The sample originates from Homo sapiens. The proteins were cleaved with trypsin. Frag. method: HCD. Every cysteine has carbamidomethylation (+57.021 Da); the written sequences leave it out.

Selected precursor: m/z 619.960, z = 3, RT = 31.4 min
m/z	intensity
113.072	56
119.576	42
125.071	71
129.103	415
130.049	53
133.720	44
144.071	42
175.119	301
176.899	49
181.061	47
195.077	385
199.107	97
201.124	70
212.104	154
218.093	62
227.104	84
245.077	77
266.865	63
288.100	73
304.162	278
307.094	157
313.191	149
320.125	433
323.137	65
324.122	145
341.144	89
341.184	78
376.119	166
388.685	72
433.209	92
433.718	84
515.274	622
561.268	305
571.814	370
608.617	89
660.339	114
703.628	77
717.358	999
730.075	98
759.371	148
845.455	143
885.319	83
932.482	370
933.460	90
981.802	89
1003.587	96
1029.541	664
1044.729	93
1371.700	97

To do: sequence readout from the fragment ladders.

Precursor m/z 619.960, charge 3+, neutral mass 1856.858 Da.

The y series goes from the C-terminus, and its starting value is water plus a proton (19.018):
y1 175.119: +156.101 = R
y2 304.162: +129.043 = E
y3 433.209: +129.047 = E
y4 561.268: +128.059 = Q
y5 660.339: +99.071 = V
y6 717.358: +57.019 = G
y7 845.455: +128.097 = K
y8 932.482: +87.027 = S
y9 1029.541: +97.059 = P
Delta mass, final y ion to intact peptide (MH+): 828.32 = an unread stretch

b ions, from the N-terminus, starting at a proton (1.007):
b2 212.104: +211.097 = a gap, perhaps N + P
b3 341.144: +129.040 = E

From b 341.144, y 1029.541 and the neutral mass: 488.19 = an unread stretch

So far the sequence reads <211.097>E<488.19>PSKGVQEER, with masses in place of the unread parts.

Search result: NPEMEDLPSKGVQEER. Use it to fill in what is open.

211.097: NP, 211.096 by calculation
488.19: MEDL, 488.194 by calculation
The whole peptide comes to 1856.857 Da, against 1856.858 measured.

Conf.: confident, 99%
Fragment assignments:
144.07,y2-17^2
175.12,y1
195.08,b2-17
199.11,int. PE-28
212.10,b2
227.10,int. PE
245.08,int. ED
304.16,y2
313.19,int. PSK
323.14,b3-18
324.12,b3-17
341.14,b3
376.12,int. MED
433.21,y3
515.27,y9^2
561.27,y4
571.81,y10^2
660.34,y5
717.36,y6
759.37,y13^2
845.46,y7
932.48,y8
1029.54,y9